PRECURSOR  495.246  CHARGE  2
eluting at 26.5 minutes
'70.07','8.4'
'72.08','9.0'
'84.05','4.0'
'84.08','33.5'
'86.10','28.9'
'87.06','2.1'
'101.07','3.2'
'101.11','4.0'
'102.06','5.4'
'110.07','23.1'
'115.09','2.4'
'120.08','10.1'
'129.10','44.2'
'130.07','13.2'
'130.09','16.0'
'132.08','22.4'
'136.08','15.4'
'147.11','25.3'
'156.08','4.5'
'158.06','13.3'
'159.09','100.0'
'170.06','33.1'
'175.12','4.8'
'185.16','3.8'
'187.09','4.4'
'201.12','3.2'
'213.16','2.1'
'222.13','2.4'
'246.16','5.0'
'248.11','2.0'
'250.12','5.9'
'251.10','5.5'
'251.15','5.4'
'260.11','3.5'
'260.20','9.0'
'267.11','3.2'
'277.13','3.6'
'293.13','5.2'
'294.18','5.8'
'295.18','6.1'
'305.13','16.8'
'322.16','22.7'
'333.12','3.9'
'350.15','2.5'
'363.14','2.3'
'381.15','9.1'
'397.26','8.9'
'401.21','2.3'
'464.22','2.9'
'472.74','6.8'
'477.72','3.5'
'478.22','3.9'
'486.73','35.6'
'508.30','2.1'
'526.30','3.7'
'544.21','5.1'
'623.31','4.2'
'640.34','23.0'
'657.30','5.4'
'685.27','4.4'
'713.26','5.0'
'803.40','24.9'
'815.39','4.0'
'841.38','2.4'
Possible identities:
  WYNEHLK | 99%
Modifications: none
Elemental formula: C47H64N12O12
Theoretical neutral mass: 988.4767 Da
Intensity explained: 66%
Backbone bonds with an ion: 6 of 6
Source protein: Exosome complex exonuclease RRP44 (DIS3, Q9Y2L1)
Protein's organism: Homo sapiens
Stretches of unproven order: none
Marked peaks: 147.11 is y1 | 260.20 is y2 | 397.26 is y3 | 526.30 is y4 | 640.34 is y5 | 803.40 is y6 | 350.15 is b2 | 129.10 is y1-H2O | 130.09 is y1-NH3 | 623.31 is y5-NH3 | 713.26 is b5-NH3 | 322.16 is a2 | 486.73 is p-NH3²⁺ | 251.15 is internal HL | 267.11 is internal EH | 363.14 is internal NEH-H2O | 381.15 is internal NEH | 544.21 is internal YNEH | 84.05 is imm. E-H2O | 84.08 is imm. K-NH3 | 86.10 is imm. L/I | 87.06 is imm. N | 101.11 is imm. K | 102.06 is imm. E | 110.07 is imm. H | 136.08 is imm. Y | 159.09 is imm. W

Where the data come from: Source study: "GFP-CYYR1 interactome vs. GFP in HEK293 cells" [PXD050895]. Taxon: Homo sapiens. The peptides come from proteins digested with trypsin. Acquisition details: instrument Q Exactive HF-X, fragmentation HCD.